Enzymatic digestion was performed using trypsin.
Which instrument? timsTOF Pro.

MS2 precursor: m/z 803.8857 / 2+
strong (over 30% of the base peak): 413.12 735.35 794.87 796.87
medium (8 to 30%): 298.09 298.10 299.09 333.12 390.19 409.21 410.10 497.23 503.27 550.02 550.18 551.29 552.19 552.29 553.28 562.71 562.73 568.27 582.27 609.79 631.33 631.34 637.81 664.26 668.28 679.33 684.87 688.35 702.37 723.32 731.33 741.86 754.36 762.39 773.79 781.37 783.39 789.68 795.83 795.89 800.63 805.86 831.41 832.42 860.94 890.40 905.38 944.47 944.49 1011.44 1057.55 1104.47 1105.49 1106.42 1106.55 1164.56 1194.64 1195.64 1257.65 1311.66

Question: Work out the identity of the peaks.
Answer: b2 at 298.10 | y4 at 390.19 | b3 at 413.12 | y5 at 503.27 | b4 at 550.18 | y6 at 631.34 | b11^2+ at 637.81 | y7 at 702.37 | y13^2+ at 735.35 | parent-18^2+ at 794.87 | y8 at 831.41 | b7 at 905.38 | y9 at 944.49 | b9 at 1104.47 | y11 at 1194.64

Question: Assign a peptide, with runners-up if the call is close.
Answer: HC(cam)DHLIEAQLGGEK
Confidence in the match: 90%

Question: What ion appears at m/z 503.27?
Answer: At m/z 503.27 the ion is y5, which denotes the last 5 residues (LGGEK), charge 1+.

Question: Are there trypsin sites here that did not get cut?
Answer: Count: 0.